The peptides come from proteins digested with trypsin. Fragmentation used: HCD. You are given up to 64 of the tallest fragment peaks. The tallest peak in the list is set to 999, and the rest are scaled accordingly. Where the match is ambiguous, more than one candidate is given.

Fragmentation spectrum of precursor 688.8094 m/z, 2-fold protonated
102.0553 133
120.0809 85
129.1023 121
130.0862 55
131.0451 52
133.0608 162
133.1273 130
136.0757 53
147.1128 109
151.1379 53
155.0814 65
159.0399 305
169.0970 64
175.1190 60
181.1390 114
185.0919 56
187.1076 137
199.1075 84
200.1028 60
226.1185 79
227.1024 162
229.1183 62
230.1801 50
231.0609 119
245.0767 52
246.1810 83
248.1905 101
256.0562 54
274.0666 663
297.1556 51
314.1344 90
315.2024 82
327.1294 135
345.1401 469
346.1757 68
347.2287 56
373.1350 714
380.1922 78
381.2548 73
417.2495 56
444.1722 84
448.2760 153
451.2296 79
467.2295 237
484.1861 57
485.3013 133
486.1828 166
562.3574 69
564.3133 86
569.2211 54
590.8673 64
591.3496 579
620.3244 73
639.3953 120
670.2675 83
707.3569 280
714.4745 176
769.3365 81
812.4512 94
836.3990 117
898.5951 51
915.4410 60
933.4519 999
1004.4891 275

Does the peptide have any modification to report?
Yes, as follows: carbamylation on the N-terminus.

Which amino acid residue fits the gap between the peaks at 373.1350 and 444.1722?
Delta = 71.0372; match: alanine (A) (residue mass 71.0371).

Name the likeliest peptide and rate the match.
  [+43.0058]-DDVAPESGDTTVK: near certain, 99%

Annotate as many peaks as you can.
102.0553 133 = imm. E
120.0809 85 = n/a
129.1023 121 = y1-H2O
130.0862 55 = y1-NH3
131.0451 52 = a1
133.0608 162 = n/a
133.1273 130 = n/a
136.0757 53 = n/a
147.1128 109 = y1
151.1379 53 = n/a
155.0814 65 = n/a
159.0399 305 = b1
169.0970 64 = internal AP
175.1190 60 = n/a
181.1390 114 = n/a
185.0919 56 = n/a
187.1076 137 = n/a
199.1075 84 = internal PE-CO
200.1028 60 = n/a
226.1185 79 = n/a
227.1024 162 = internal PE
229.1183 62 = n/a
230.1801 50 = n/a
231.0609 119 = n/a
245.0767 52 = n/a
246.1810 83 = y2
248.1905 101 = n/a
256.0562 54 = b2-H2O
274.0666 663 = b2
297.1556 51 = n/a
314.1344 90 = internal PES
315.2024 82 = n/a
327.1294 135 = n/a
345.1401 469 = a3
346.1757 68 = n/a
347.2287 56 = y3
373.1350 714 = b3
380.1922 78 = n/a
381.2548 73 = n/a
417.2495 56 = n/a
444.1722 84 = b4
448.2760 153 = y4
451.2296 79 = n/a
467.2295 237 = y9++
484.1861 57 = n/a
485.3013 133 = n/a
486.1828 166 = internal PESGD
562.3574 69 = n/a
564.3133 86 = n/a
569.2211 54 = n/a
590.8673 64 = n/a
591.3496 579 = n/a
620.3244 73 = y6
639.3953 120 = n/a
670.2675 83 = b6
707.3569 280 = y7
714.4745 176 = n/a
769.3365 81 = n/a
812.4512 94 = n/a
836.3990 117 = y8
898.5951 51 = n/a
915.4410 60 = y9-H2O
933.4519 999 = y9
1004.4891 275 = y10

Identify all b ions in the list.
b1, b2, b3, b4 and b6.